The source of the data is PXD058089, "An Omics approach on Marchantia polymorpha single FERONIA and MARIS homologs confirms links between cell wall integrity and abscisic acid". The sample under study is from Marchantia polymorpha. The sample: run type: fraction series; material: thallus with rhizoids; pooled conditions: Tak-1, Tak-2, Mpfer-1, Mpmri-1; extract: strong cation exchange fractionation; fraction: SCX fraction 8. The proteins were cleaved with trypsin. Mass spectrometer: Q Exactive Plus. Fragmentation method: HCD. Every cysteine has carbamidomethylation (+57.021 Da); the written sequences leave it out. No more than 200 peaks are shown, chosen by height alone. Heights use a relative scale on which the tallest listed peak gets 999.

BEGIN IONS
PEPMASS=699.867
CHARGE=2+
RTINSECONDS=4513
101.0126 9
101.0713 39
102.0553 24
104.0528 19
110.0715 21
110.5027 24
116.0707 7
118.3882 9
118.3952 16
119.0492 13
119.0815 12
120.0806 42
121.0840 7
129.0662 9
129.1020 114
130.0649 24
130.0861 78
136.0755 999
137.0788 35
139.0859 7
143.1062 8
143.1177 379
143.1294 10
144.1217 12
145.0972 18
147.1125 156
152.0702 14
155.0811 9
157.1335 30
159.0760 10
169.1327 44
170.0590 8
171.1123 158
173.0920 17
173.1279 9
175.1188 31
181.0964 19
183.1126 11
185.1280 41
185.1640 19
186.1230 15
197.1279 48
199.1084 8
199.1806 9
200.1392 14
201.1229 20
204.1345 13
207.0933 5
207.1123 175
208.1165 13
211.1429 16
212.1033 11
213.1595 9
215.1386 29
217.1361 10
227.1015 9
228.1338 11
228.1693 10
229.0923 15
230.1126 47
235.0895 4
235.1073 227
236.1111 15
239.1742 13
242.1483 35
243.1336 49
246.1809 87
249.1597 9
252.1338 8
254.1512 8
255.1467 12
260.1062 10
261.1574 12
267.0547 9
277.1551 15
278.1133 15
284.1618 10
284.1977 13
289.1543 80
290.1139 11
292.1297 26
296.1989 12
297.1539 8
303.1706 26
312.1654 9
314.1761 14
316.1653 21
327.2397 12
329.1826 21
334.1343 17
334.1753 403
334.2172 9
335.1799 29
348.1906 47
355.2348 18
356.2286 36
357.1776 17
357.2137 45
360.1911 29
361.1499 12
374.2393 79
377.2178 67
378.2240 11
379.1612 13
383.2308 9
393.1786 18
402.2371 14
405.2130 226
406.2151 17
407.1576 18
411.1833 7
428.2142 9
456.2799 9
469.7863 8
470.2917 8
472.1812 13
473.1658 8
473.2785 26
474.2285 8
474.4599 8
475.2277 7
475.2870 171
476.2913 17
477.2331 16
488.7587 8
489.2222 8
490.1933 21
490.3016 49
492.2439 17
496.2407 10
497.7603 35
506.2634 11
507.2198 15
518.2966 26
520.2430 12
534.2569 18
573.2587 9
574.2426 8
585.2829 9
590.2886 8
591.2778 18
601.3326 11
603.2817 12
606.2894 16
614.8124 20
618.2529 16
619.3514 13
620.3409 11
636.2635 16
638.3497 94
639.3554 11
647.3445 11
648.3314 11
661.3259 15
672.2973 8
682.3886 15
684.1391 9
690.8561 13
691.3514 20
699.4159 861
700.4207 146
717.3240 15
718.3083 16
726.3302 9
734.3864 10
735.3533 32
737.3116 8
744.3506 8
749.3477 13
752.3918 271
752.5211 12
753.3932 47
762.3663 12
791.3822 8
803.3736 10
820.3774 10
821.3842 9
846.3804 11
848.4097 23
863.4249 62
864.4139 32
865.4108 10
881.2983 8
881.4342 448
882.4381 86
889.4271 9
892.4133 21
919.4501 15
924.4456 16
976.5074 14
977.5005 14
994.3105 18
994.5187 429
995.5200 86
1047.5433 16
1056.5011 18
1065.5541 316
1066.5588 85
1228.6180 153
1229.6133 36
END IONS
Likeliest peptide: GIYALENYTQVK
How sure: very strong, 99%
Modifications: none; Bonds covered: 10 of 11; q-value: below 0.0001; Protein match: Aldehyde dehydrogenase domain-containing protein (AXG93_3825s1230, A0A176W9A7); Protein positions: 531-542; Protein's organism: Marchantia polymorpha; Precursor neutral mass: 1397.719 Da
Peak annotations:
136.0755 immonium Y
881.4342 y(7)
994.5187 y(8)
334.1753 b(3)
143.1177 a(2)
1065.5541 y(9)
752.3918 y(6)
235.1073 int YA
405.2130 b(4)
207.1123 int YA-CO
475.2870 y(4)
171.1123 b(2)
147.1125 y(1)
1228.6180 y(10)
129.1020 y(1)-H2O
638.3497 y(5)
246.1809 y(2)
882.4381 y(7) isotope
995.5200 y(8) isotope
1066.5588 y(9) isotope
374.2393 y(3)
130.0861 y(1)-NH3
377.2178 a(4)
863.4249 y(7)-H2O
490.3016 a(5)
243.1336 int LE
230.1126 int TQ
348.1906 int IYA
753.3932 y(6) isotope
357.2137 y(3)-NH3
185.1280 int AL
101.0713 immonium Q
1229.6133 y(10) isotope
356.2286 y(3)-H2O
137.0788 immonium Y isotope
497.7603 y(8)++
864.4139 y(7)-NH3
157.1335 int AL-CO
335.1799 b(3) isotope
215.1386 int LE-CO
518.2966 b(5)
102.0553 immonium E
316.1653 b(3)-H2O
329.1826 int TQV
691.3514 p-NH3++
614.8124 y(10)++
407.1576 int ENY
393.1786 int YTQ
476.2913 y(4) isotope
406.2151 b(4) isotope
357.1776 int LEN
492.2439 int YTQV
477.2331 int YALE
924.4456 b(8)
1047.5433 y(9)-H2O
277.1551 int IY
278.1133 int NY
507.2198 int NYTQ
236.1111 int YA isotope
200.1392 int QV-CO
977.5005 y(8)-NH3
976.5074 y(8)-H2O
208.1165 int YA-CO isotope
690.8561 p-H2O++
379.1612 int NYT
520.2430 int LENY
144.1217 a(2) isotope
361.1499 int NYT-H2O
639.3554 y(5) isotope
228.1338 int QV
647.3445 b(6)
620.3409 y(5)-H2O
212.1033 int TQ-H2O
378.2240 a(4) isotope
734.3864 y(6)-H2O
228.1693 y(2)-H2O
865.4108 y(7)-NH3 isotope
249.1597 int IY-CO
428.2142 int ALEN
744.3506 b(7)-NH3
488.7587 y(8)-H2O++